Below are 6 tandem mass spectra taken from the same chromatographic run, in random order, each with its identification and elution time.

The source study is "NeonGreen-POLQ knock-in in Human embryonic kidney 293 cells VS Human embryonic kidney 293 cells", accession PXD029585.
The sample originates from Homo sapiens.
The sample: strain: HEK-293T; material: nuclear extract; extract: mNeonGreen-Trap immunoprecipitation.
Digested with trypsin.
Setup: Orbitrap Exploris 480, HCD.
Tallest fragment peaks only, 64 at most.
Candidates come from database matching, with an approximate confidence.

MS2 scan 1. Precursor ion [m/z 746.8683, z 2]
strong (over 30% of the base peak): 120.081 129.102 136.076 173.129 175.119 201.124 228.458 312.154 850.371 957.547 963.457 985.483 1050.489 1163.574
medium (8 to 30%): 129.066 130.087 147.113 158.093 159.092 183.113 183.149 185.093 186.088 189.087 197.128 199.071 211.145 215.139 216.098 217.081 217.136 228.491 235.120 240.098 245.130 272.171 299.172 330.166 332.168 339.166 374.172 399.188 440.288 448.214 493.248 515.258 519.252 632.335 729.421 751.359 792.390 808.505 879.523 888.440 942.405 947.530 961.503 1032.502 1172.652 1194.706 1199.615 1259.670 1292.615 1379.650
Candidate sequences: {"ISELSLCDLAGSER": "99%"}
Fragment annotation: {"int(AG)": 129.066, "y1-NH3": 158.093, "a2": 173.129, "y1": 175.119, "b2-H2O": 183.113, "int(SE-CO)": 189.087, "int(SE-H2O)": 199.071, "b2": 201.124, "int(AGS)": 216.098, "int(SE)": 217.081, "b3-H2O": 312.154, "b3": 330.166, "y3-NH3": 374.172, "y4": 448.214, "y5": 519.252, "y6": 632.335, "y8": 850.371, "y9": 963.457, "y10": 1050.489, "y11": 1163.574, "y12": 1292.615, "y13": 1379.650}
Elution time: 70.4 minutes

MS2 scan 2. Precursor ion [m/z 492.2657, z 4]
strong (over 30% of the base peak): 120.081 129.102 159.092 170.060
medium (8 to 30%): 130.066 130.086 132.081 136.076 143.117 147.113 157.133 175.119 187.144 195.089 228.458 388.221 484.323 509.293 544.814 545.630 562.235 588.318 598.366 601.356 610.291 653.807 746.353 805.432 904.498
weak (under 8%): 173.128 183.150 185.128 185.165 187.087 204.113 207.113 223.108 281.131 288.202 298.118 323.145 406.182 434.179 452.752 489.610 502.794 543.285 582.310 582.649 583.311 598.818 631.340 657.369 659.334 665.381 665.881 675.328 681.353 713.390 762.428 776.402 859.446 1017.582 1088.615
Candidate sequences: {"WQQGHQLAIVNRFPGSK": "99%"}
Fragment annotation: {"imm F": 120.081, "y1-H2O": 129.102, "y1-NH3": 130.086, "y1": 147.113, "imm W": 159.092, "b2-NH3": 298.118, "int(QGH)": 323.145, "y4": 388.221, "y8++": 452.752, "y13+++": 489.610, "y9++": 509.293, "y10++": 544.814, "y11++": 601.356, "y12++": 665.381, "y12++ 13C": 665.881, "y14++": 762.428, "y7": 805.432, "y8": 904.498, "y9": 1017.582, "y10": 1088.615}
Elution time: 46.5 minutes

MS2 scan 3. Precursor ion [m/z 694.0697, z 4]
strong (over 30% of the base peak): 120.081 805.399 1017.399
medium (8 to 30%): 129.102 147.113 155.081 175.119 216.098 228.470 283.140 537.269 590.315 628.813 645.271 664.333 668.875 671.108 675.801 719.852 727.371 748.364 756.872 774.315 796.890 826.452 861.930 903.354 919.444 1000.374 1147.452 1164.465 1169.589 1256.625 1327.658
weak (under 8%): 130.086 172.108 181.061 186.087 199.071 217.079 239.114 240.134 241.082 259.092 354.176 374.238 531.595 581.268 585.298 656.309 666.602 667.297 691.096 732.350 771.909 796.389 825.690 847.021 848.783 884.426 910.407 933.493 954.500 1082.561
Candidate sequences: {"KEEEEEENFPGQASSQQVHSENIK": "99%"}
Fragment annotation: {"imm F": 120.081, "y1-H2O": 129.102, "y1-NH3": 130.086, "y1": 147.113, "int(PG)": 155.081, "int(GQ)": 186.087, "int(SQ)": 216.098, "b2-H2O": 240.134, "int(EE-H2O)": 241.082, "int(EE)": 259.092, "int(PGQ)": 283.140, "int(PGQA)": 354.176, "y3": 374.238, "y15+++": 537.269, "y10++": 585.298, "y5": 590.315, "y11++": 628.813, "b5": 645.271, "y12++": 664.333, "y13-NH3++": 719.852, "y6": 727.371, "y14-NH3++": 748.364, "y14++": 756.872, "b6": 774.315, "y15-H2O++": 796.389, "y15-NH3++": 796.890, "y15++": 805.399, "b7": 903.354, "y8": 954.500, "b8-NH3": 1000.374, "b8": 1017.399, "y9": 1082.561, "b9-NH3": 1147.452, "b9": 1164.465, "y10": 1169.589, "y11": 1256.625, "y12": 1327.658}
Elution time: 35.3 minutes

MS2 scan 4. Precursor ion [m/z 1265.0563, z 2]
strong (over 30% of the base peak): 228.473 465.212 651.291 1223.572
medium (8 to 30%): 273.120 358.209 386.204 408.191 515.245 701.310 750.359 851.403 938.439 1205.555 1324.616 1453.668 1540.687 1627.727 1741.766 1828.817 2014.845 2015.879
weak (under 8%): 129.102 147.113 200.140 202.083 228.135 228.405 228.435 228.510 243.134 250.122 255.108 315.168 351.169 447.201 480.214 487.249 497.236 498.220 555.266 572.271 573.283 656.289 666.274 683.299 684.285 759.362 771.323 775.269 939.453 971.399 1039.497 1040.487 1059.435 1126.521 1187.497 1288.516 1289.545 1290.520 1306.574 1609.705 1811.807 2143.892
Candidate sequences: {"ASNLEGESNSSETPSTSTVWGGTCK": "99%"}
Fragment annotation: {"y1-H2O": 129.102, "y1": 147.113, "int(NL-CO)": 200.140, "int(SN)": 202.083, "int(NL)": 228.135, "int(LE)": 243.134, "y2": 250.122, "b3-H2O": 255.108, "b3": 273.120, "int(SNL)": 315.168, "y3": 351.169, "a4": 358.209, "b4": 386.204, "y4": 408.191, "y5-H2O": 447.201, "y5": 465.212, "a5": 487.249, "b5-H2O": 497.236, "b5-NH3": 498.220, "b5": 515.245, "b6": 572.271, "y6": 651.291, "b7-H2O": 683.299, "b7-NH3": 684.285, "b7": 701.310, "y7": 750.359, "b8-NH3": 771.323, "y8": 851.403, "y9": 938.439, "b10-H2O": 971.399, "y10": 1039.497, "y11": 1126.521, "y12-H2O": 1205.555, "y12": 1223.572, "b13-H2O": 1288.516, "y13": 1324.616, "y14": 1453.668, "y15": 1540.687, "y16-H2O": 1609.705, "y16": 1627.727, "y17": 1741.766, "y18": 1828.817, "y20": 2014.845, "y21": 2143.892}
Elution time: 53.6 minutes

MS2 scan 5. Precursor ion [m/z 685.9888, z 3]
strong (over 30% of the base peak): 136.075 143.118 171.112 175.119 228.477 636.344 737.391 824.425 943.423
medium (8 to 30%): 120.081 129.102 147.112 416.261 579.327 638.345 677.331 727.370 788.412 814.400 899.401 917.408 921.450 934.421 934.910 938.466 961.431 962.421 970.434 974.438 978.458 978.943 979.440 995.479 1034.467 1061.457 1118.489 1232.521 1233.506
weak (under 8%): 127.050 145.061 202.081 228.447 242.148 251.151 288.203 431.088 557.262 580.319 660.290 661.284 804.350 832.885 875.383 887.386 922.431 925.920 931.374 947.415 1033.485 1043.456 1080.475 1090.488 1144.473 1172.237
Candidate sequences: {"VAAERAESCGSGNSTGYQIR": "99%"}
Fragment annotation: {"int(GS-H2O)": 127.050, "imm Y": 136.075, "a2": 143.118, "int(GS)": 145.061, "b2": 171.112, "y1": 175.119, "int(NS)": 202.081, "b3": 242.148, "y2": 288.203, "y3": 416.261, "y4": 579.327, "b6-H2O": 580.319, "y5": 636.344, "b14++": 660.290, "b7": 727.370, "y6": 737.391, "b8": 814.400, "y7": 824.425, "b9-H2O": 899.401, "b9": 917.408, "y8-NH3": 921.450, "y18-H2O++": 934.421, "y18-NH3++": 934.910, "y8": 938.466, "y18++": 943.423, "y19-NH3++": 970.434, "b10": 974.438, "y9-NH3": 978.458, "y19++": 978.943, "y19++ 13C": 979.440, "y9": 995.479, "b11-H2O": 1043.456, "b11": 1061.457, "a12": 1090.488, "b12": 1118.489, "b13": 1232.521}
Elution time: 32.5 minutes

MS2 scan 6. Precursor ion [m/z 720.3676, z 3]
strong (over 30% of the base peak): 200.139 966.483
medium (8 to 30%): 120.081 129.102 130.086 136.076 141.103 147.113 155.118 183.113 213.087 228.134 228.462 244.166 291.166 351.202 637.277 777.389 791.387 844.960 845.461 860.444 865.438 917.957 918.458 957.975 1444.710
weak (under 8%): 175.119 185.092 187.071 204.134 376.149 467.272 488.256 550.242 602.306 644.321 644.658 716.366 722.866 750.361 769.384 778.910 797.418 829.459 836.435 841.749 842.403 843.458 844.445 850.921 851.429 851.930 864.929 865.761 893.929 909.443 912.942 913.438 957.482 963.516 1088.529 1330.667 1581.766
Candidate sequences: {"NIPDYLNDRTILENHFGK": "99%"}
Fragment annotation: {"imm F": 120.081, "y1-H2O": 129.102, "y1-NH3": 130.086, "imm Y": 136.076, "y1": 147.113, "int(PD-CO)": 185.092, "a2": 200.139, "y2": 204.134, "int(PD)": 213.087, "b2": 228.134, "y3": 351.202, "int(PDY)": 376.149, "y5": 602.306, "y16+++": 644.658, "b6": 716.366, "y13++": 778.910, "y14-NH3++": 851.930, "y14++": 860.444, "y15-NH3++": 909.443, "y15++": 917.957, "y15++ 13C": 918.458, "y16-H2O++": 957.482, "y16-NH3++": 957.975, "y16++": 966.483}
Elution time: 63.8 minutes